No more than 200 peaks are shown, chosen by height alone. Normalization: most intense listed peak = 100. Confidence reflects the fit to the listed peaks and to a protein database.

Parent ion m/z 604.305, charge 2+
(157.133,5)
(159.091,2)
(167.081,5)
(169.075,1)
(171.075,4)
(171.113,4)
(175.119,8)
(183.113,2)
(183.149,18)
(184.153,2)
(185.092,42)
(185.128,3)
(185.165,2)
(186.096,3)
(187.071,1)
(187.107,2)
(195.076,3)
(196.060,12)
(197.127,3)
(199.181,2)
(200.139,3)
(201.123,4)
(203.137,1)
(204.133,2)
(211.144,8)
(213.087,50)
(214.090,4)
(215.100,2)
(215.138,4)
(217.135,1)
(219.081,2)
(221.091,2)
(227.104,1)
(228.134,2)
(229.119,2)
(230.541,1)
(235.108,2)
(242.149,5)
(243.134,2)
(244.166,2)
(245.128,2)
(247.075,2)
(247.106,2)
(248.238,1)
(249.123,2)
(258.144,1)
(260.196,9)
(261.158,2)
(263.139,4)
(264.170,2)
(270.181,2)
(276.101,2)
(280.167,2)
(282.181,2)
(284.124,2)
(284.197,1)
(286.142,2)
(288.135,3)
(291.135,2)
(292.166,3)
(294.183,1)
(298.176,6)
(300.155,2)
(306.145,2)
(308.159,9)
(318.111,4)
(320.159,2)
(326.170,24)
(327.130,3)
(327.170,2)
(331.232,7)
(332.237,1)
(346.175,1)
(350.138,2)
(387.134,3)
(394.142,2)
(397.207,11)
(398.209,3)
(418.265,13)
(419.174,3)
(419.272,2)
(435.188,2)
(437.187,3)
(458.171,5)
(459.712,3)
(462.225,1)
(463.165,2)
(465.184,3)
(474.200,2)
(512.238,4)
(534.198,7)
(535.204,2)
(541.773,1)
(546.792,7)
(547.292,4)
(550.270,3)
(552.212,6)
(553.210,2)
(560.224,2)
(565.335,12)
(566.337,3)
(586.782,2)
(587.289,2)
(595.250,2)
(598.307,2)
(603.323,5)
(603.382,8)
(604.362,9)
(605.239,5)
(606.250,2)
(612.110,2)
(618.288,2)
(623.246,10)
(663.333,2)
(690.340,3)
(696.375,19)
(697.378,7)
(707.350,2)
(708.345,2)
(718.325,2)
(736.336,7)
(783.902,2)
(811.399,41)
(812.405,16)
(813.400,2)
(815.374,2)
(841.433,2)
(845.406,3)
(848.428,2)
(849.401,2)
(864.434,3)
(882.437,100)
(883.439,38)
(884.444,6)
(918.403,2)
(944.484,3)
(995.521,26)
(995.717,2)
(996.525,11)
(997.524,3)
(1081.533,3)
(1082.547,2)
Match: DPIADMFSAIK - very high
Modified residues: none
Chemical formula: C54H86N12O17S
Calculated mass: 1206.5955 Da
Backbone bonds with an ion: 9 of 10
Protein match: Small ribosomal subunit protein uS8 (rpsH, O67566)
Position in protein: 5-15
Organism: Aquifex aeolicus
Neutral mass: 1206.595 Da
Residues the ladder does not order: I10-K11
Marked peaks: internal IA-28 157.13, internal PI-28 183.15, internal PI-28 13C 184.15, a2 185.09, internal IA 185.13, a2 13C 186.10, internal AD 187.07, b2-18 195.08, internal PI 211.14, b2 213.09, b2 13C 214.09, internal DM-28 219.08, internal FS 235.11, internal DM 247.08, y2 260.20, internal PIA 282.18, internal FSA-18 288.14, a3 298.18, internal IAD 300.16, internal FSA 306.15, b3-18 308.16, internal ADM 318.11, b3 326.17, b3 13C 327.17, y3 331.23, y3 13C 332.24, internal DMF 394.14, b4 397.21, b4 13C 398.21, y4 418.27, y4 13C 419.27, internal MFSA 437.19, b5 512.24, y10^2+ 546.79, y10^2+ 13C 547.29, y5 565.34, y5 13C 566.34, y6 696.38, y6 13C 697.38, y7 811.40, y7 13C 812.41, y8-18 864.43, y8 882.44, y8 13C 883.44, y8 13C2 884.44, y9 995.52, y9 13C 996.53, y9 13C2 997.52

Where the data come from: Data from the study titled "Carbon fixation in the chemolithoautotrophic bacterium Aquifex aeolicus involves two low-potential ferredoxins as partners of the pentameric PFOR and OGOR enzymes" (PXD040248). This one is from Aquifex aeolicus. Sample conditions: strain: VF5; material: cells; medium: SME mineral medium with thiosulfate under H2/CO2; time: late exponential phase; extract: total protein extract (5% SDS), S-Trap digestion. Peptides were produced with trypsin as the protease. Tandem mass spectra were obtained on Q Exactive by means of HCD fragmentation.